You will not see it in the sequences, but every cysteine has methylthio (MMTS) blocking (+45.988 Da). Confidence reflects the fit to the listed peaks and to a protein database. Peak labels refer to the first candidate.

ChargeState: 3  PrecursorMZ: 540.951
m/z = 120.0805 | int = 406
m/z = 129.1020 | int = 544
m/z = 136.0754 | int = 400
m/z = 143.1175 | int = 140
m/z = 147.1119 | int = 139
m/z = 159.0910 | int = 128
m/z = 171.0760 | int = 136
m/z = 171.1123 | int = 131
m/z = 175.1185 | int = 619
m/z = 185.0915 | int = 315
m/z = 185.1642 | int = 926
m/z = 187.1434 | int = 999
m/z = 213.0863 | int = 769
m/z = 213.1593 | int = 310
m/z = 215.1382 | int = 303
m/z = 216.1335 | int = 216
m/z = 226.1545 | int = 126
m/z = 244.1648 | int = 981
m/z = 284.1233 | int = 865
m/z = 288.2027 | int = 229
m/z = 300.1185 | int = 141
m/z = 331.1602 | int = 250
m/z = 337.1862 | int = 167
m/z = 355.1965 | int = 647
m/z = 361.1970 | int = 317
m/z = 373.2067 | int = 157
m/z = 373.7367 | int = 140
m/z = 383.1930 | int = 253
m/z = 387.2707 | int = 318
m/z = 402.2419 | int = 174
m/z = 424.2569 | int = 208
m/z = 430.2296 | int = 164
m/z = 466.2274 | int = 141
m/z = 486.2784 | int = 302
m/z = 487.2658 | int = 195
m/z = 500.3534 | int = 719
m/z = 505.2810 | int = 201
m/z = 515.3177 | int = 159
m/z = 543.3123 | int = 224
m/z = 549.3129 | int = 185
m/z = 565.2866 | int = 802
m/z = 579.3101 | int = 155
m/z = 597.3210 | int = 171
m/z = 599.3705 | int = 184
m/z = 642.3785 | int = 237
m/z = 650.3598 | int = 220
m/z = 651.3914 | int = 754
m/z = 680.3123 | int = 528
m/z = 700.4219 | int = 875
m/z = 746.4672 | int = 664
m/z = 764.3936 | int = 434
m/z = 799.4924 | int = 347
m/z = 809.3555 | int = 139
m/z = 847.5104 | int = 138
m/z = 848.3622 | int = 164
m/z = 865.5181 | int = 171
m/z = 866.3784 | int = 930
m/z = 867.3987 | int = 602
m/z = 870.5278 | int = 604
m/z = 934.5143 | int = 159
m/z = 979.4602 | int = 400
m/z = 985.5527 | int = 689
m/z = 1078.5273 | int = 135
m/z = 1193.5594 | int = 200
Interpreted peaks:
y1 +R	175.1185
y2 +W	361.1970
y4 +GF	565.2866
y5 +D	680.3123
y6 +E	809.3555
y7 +G	866.3784
y8 +L	979.4602
y9 +V	1078.5273
y10 +D	1193.5594
b2 +LV	213.1593
b5 +SKD	543.3123
b6 +V	642.3785
y7-H2O	848.3622
a2	185.1642
a5	515.3177
internal SKD	331.1602
internal VSKD	430.2296
immonium F	120.0805
immonium W	159.0910
Suggested sequence: LVSKDVLGEDGFWR (99%)
Explained intensity: 30%
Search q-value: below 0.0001
From protein: High-affinity methionine permease (MUP1, P50276)
Location: 523-536
Species: Saccharomyces cerevisiae
Precursor neutral mass: 1619.831 Da
Residues the ladder does not order: L1-V2, S3-K4, G11-F12

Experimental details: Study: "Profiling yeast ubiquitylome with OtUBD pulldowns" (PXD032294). Origin (species): Saccharomyces cerevisiae. Experimental condition: material: whole cell lysate, affinity pulldown eluate; medium: YPD; time: mid-exponential phase. Cleaved with trypsin. MS/MS acquired on Q Exactive.